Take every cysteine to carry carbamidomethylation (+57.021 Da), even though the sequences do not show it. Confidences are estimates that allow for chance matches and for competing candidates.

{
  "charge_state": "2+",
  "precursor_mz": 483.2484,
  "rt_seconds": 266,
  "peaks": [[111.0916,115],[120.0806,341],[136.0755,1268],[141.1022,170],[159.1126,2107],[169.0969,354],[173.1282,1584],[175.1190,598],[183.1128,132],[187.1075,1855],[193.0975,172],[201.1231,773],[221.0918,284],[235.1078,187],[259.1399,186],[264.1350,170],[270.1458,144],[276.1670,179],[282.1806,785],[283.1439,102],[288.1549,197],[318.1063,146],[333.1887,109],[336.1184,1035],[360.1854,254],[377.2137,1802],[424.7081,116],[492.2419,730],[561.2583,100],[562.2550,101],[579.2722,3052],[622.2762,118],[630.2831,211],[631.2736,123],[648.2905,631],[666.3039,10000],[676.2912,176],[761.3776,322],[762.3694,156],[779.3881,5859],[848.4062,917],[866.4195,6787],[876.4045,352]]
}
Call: VSLSSDTTR
Estimated probability: 0.99
Could also be: nothing close
Molecular formula: C38H68N12O17; Mass error: -0.3 ppm; Intensity explained: 88%; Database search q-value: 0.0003; Observed mass: 964.482 Da
Peak identities:
y1 175.1190
y2 276.1670
y3 377.2137
y4 492.2419
y5 579.2722
y6 666.3039
y7 779.3881
y8 866.4195
b2 187.1075
y2-NH3 259.1399
y3-NH3 360.1854
y5-H2O 561.2583
y6-H2O 648.2905
y7-H2O 761.3776
y8-H2O 848.4062
y8-H2O²⁺ 424.7081
b2-H2O 169.0969
b3-H2O 282.1806
a2 159.1126
int SL-CO 173.1282
int SL-H2O 183.1128
int SL 201.1231
int SLS-H2O 270.1458
int SLS 288.1549

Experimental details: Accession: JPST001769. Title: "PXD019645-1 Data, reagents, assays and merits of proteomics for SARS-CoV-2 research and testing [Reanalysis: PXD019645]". The proteins underwent trypsin digestion. These spectra were measured on Orbitrap Fusion Lumos.